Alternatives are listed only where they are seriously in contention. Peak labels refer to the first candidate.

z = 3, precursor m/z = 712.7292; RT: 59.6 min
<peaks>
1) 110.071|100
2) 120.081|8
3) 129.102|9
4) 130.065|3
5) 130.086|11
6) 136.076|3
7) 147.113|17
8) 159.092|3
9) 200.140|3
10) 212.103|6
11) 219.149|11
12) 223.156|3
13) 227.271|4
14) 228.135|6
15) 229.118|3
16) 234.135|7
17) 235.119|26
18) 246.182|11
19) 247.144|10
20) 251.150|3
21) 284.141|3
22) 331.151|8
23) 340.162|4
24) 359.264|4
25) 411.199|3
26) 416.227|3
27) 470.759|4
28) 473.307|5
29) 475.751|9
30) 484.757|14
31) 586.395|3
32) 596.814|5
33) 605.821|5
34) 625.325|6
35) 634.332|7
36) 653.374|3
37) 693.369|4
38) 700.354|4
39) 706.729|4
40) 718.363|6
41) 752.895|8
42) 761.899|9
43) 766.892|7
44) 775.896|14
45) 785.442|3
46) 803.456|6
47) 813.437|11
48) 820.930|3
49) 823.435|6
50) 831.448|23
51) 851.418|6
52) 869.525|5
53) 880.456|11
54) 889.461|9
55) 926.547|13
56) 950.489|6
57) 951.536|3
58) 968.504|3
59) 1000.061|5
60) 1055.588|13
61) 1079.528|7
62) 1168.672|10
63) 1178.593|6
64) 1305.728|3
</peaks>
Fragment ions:
110.071	imm(H)
129.102	y1-H2O
130.086	y1-NH3
147.113	y1
159.092	imm(W)
200.140	int(LN-CO)
212.103	int(PN)
223.156	int(LH-CO)
228.135	int(LN)
235.119	b2
246.182	y2
251.150	int(LH)
284.141	int(PW)
331.151	b3-H2O
340.162	int(PNQ)
359.264	y3
411.199	int(PNQA)
416.227	b8++
473.307	y4
475.751	b9-H2O++
484.757	b9++
586.395	y5
596.814	b11-H2O++
605.821	b11++
625.325	b12-H2O++
634.332	b12++
653.374	y11++
700.354	b7-H2O
706.729	precursor-H2O+++
718.363	b7
766.892	b14-H2O++
775.896	b14++
803.456	a8
813.437	b8-H2O
823.435	b15-H2O++
831.448	b8
869.525	y7
880.456	b16-H2O++
889.461	b16++
926.547	y8
950.489	b9-H2O
951.536	y17++
968.504	b9
1000.061	y18++
1055.588	y9
1168.672	y10
1305.728	y11
Peptide candidates:
* HPNQALGLHLEGPWLNLVK (prob. 0.65)
* HPNQALGLHLEGPWLNIVK (prob. 0.35)
These differ only by I and L, which have the same mass.

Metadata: The protease here was trypsin. The method of fragmentation was HCD.